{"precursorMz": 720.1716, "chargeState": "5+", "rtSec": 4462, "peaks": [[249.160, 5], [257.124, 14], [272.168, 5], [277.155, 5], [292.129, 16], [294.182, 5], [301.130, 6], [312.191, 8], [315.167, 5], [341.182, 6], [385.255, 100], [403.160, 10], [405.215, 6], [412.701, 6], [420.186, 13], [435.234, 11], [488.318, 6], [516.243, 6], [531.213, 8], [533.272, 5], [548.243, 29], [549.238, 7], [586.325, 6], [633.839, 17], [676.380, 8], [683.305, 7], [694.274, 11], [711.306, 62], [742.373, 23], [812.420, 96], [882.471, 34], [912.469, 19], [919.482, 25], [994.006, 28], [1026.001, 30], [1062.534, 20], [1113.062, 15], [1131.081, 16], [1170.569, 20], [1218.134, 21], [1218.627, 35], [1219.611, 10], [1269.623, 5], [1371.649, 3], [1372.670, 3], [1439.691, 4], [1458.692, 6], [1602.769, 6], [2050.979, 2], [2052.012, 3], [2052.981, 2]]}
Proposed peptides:
- YQQQYLQPLPLTHYELVTDTFGHRAPDPLR, probable
Chemical formula: C165H246N44O47 | Calculated mass: 3595.8212 Da | Matched intensity: 74% | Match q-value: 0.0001 | Protein: RNA-binding protein 15 (Rbm15, Q0VBL3) | Taxon: Mus musculus
Fragment matches: [(385.255, "y(3)"), (812.420, "y(21)+++"), (711.306, "b(5)"), (1218.627, "y(21)++ M+1"), (882.471, "y(23)+++"), (548.243, "b(4)"), (994.006, "y(17)++"), (742.373, "y(19)+++"), (1218.134, "y(21)++"), (1062.534, "y(18)++"), (912.469, "y(16)++"), (633.839, "y(11)++"), (292.129, "b(2)"), (1113.062, "y(19)++"), (257.124, "int. QQ"), (420.186, "b(3)"), (694.274, "b(5)-NH3"), (403.160, "b(3)-NH3"), (531.213, "b(4)-NH3"), (312.191, "int. PLT"), (405.215, "int. QYL"), (301.130, "int. HY"), (294.182, "int. PLT-H2O"), (533.272, "int. QQYL"), (249.160, "int. YL-CO"), (277.155, "int. YL")]

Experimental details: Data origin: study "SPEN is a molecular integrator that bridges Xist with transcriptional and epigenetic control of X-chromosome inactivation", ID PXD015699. Organism: Mus musculus. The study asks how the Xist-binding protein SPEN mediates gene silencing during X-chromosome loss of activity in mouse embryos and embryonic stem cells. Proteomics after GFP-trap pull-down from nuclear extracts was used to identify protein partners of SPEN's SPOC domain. Experimental condition: material: nuclear extract; extract: GFP-trap immunoprecipitate. Proteolytic enzyme: trypsin. The fragmentation method was HCD, and the measurements were made on Q Exactive HF-X.